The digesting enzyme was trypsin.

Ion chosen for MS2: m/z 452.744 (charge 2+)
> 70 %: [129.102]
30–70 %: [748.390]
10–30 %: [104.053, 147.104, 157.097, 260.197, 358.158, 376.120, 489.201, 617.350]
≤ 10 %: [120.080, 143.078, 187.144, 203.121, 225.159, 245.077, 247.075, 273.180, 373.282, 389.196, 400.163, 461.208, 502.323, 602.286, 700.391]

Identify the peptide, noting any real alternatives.
GVMDELLK
Estimated confidence: 98%
Not ruled out: none

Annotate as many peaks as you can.
260.197 y2 | 373.282 y3 | 502.323 y4 | 617.350 y5 | 748.390 y6 | 157.097 b2 | 129.102 a2 | 245.077 int DE | 247.075 int MD | 358.158 int DEL | 489.201 int MDEL | 104.053 imm. M